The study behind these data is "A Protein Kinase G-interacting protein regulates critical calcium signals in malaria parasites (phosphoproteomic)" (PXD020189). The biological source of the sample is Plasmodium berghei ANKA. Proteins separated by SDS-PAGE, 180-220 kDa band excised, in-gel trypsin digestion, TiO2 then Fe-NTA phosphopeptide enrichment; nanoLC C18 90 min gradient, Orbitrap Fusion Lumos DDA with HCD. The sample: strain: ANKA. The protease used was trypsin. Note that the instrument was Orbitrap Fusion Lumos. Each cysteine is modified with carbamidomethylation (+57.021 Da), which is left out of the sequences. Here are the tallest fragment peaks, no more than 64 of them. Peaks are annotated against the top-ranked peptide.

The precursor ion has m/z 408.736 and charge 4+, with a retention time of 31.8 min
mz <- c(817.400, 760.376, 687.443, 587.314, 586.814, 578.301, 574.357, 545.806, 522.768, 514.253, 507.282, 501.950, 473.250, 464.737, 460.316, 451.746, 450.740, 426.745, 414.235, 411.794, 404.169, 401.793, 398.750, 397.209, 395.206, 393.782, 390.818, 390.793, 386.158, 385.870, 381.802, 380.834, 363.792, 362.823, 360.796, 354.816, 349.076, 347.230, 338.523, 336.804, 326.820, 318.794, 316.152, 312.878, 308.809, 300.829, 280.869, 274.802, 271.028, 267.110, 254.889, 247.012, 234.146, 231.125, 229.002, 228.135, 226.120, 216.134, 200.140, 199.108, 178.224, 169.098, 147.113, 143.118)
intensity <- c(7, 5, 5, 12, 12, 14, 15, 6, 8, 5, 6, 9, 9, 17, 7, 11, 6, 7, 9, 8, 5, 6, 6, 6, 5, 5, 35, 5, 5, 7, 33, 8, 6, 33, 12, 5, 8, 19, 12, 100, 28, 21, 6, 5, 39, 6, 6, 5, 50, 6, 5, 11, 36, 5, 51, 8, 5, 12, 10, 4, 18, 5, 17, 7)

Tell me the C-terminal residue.
It is lysine (K).

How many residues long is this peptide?
Its length is 14 residues.

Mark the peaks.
{"147.113": "y1 +K", "234.146": "y2 +S", "347.230": "y3 +L", "460.316": "y4 +I", "574.357": "y5 +N", "687.443": "y6 +I", "545.806": "y9++ +HEH", "501.950": "y13+++", "414.235": "b4", "473.250": "b8++", "586.814": "b10++ +IN", "216.134": "y2-H2O", "169.098": "b2-NH3", "397.209": "b4-NH3", "199.108": "b4-NH3++", "464.737": "b8-NH3++", "578.301": "b10-NH3++", "386.158": "int HEH-H2O", "395.206": "int KHE", "404.169": "int HEH", "587.314": "b10++ isotope"}

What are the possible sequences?
KGLDKHEHINILSK
Confidence in the match: 0.99

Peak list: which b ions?
b4, b8 and b10.

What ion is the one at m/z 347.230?
Peak at m/z 347.230, assigned y3: the last 3 residues (LSK), charge 1+.